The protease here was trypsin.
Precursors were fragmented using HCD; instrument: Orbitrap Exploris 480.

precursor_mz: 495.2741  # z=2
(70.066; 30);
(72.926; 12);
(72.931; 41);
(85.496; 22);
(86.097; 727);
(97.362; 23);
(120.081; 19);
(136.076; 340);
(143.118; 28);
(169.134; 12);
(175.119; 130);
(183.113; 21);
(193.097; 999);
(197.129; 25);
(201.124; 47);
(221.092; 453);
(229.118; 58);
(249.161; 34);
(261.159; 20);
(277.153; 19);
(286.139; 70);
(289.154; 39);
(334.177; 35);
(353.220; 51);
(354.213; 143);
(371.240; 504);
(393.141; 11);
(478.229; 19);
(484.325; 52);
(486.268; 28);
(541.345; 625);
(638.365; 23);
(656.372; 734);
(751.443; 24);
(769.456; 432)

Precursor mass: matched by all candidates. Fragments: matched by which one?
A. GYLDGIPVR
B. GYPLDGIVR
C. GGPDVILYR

Answer: A
The b and y ion matches total 8 for A, 3 for B and 1 for C.

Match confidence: 0.99
Marked peaks:
70.066	Imm-P
86.097	Imm-L/I
136.076	Imm-Y
169.134	int PV-CO
175.119	y1
193.097	a2
197.129	int PV
201.124	int LD-CO
221.092	b2
229.118	int LD
249.161	int YL-CO
277.153	int YL
286.139	int LDG
334.177	b3
354.213	y3-NH3
371.240	y3
484.325	y4
486.268	precursor-H2O²⁺
541.345	y5
638.365	y6-H2O
656.372	y6
751.443	y7-H2O
769.456	y7